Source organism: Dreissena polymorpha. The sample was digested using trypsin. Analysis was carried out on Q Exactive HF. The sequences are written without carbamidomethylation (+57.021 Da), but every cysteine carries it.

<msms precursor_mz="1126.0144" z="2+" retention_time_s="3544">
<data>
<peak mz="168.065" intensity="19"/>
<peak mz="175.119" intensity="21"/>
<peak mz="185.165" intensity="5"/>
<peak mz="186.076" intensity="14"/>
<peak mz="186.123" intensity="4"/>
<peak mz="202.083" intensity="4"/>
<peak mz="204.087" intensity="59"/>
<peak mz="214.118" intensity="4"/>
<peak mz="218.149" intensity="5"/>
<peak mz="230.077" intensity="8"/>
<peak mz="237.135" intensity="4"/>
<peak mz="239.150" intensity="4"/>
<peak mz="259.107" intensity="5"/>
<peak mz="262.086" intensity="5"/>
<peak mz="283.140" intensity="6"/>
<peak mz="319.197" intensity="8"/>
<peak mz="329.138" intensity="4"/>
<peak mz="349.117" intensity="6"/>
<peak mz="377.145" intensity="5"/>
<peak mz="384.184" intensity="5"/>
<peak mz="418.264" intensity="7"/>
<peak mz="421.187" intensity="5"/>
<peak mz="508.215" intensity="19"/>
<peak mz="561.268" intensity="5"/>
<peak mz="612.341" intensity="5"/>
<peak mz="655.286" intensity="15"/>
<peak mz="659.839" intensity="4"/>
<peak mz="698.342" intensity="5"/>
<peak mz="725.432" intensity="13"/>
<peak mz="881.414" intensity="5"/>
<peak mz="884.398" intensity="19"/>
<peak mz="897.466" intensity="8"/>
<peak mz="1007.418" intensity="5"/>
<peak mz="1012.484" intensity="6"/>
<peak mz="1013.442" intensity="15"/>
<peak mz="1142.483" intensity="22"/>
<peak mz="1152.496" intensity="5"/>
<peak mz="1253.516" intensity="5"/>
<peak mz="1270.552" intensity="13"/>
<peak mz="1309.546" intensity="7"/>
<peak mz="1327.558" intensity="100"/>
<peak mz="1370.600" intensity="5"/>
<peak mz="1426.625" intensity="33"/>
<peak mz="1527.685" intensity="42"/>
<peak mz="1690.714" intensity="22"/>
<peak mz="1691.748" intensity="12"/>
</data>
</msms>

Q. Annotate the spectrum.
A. 175.119 = y1, 421.187 = y3, 508.215 = y4, 655.286 = y5, 884.398 = y7, 1013.442 = y8, 1142.483 = y9, 1270.552 = y10, 1327.558 = y11, 1426.625 = y12, 1527.685 = y13, 1690.714 = y14, 561.268 = b5, 1253.516 = y10-NH3, 1309.546 = y11-H2O, 185.165 = a2, 202.083 = int SN, 262.086 = int NM(ox), 349.117 = int SNM(ox)

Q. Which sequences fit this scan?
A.
1. VISNM(ox)YTVGQEETQFSMDR (confidence 0.90)

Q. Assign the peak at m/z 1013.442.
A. The peak at m/z 1013.442 is assigned to y8, which represents the last 8 residues (ETQFSMDR), charge 1+.